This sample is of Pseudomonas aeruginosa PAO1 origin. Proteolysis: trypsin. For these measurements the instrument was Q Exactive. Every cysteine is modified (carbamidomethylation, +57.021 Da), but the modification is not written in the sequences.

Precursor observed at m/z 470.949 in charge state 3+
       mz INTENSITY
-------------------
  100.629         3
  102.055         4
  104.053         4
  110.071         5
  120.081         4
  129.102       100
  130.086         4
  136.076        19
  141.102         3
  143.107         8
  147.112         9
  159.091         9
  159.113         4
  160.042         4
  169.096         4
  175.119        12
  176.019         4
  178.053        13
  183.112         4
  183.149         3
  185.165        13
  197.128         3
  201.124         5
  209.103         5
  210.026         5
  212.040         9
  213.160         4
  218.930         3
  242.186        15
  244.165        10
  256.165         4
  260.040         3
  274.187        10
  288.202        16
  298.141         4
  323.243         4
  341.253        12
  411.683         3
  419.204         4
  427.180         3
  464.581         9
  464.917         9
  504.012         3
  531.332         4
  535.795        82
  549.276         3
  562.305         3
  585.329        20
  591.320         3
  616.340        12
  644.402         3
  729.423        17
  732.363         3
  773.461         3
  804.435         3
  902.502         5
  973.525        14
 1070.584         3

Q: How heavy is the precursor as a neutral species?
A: Applying (m/z − 1.00728) × 3 yields 1409.825 Da.

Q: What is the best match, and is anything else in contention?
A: LKVPAEELKEVR, 99%

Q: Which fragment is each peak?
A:
mz,ion
175.119,y_1+
274.187,y_2+
531.332,y_4+
644.402,y_5+
773.461,y_6+
902.502,y_7+
973.525,y_8+
1070.584,y_9+
535.795,y_9++
585.329,y_10++
242.186,b_2+
341.253,b_3+
323.243,b_3-H2O+
298.141,internal PAE
427.180,internal PAEE
102.055,imm(E)

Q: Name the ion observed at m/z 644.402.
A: The peak at m/z 644.402 is assigned to y_5+, which represents the last 5 residues (LKEVR), charge 1+.

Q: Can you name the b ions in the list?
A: b2 and b3.

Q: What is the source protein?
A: NAD-specific glutamate dehydrogenase (gdhB, Q9HZE0), residues 211 to 222.

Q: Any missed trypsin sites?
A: The sequence shows 2: after K2 and K9.